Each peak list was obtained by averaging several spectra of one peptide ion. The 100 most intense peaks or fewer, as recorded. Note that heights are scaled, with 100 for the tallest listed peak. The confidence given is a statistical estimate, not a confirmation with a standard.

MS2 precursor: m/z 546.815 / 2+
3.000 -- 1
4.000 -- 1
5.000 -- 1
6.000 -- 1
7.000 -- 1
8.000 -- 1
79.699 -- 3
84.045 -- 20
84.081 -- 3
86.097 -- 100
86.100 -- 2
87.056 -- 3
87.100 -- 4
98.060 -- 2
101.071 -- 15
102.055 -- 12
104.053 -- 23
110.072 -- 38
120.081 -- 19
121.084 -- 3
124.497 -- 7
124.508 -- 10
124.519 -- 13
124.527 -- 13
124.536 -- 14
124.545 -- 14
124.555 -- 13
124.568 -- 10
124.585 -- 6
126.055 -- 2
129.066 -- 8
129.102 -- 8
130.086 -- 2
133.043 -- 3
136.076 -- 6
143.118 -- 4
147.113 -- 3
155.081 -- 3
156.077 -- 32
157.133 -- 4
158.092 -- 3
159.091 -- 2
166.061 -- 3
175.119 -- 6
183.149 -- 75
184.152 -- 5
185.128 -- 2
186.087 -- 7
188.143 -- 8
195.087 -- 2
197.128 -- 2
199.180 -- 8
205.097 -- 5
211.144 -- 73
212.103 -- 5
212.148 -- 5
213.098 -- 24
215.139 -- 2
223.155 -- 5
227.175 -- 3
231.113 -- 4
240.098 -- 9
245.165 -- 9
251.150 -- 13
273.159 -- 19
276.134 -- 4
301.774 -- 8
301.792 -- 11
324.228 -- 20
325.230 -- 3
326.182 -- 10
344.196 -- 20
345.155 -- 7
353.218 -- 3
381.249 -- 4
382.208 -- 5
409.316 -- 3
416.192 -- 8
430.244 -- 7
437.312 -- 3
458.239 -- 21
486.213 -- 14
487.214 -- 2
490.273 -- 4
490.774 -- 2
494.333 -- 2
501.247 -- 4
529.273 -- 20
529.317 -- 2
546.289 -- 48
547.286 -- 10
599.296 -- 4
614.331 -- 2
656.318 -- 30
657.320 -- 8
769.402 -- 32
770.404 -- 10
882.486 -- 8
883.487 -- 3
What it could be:
1. LPIIGIC(cam)LGH (confidence 0.99)
Formula: C50H85N13O12S | Bonds covered: 9 of 9 | Order not shown by the fragments: none
Identified fragments:
| m/z | ion |
|---|---|
| 86.097 | Imm-L/I |
| 183.149 | a2 |
| 211.144 | b2 |
| 110.072 | Imm-H |
| 156.077 | y1 |
| 769.402 | y7 |
| 656.318 | y6 |
| 213.098 | y2 |
| 324.228 | b3 |
| 486.213 | y4 |
| 770.404 | y7+i |
| 326.182 | y3 |
| 657.320 | y6+i |
| 882.486 | y8 |
| 199.180 | int. II-CO |
| 212.148 | b2+i |
| 184.152 | a2+i |
| 599.296 | y5 |
| 490.273 | y9²⁺ |
| 87.100 | Imm-L/I+i |
| 381.249 | int. PIIG |
| 227.175 | int. II |
| 883.487 | y8+i |
| 409.316 | a4 |
| 133.043 | Imm-C(cam) |
| 325.230 | b3+i |
| 437.312 | b4 |
| 487.214 | y4+i |
| 195.087 | y2-H2O |
| 490.774 | y9²⁺+i |
| 494.333 | b5 |

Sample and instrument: Sample origin: Escherichia coli. The experiment used HCD for fragmentation.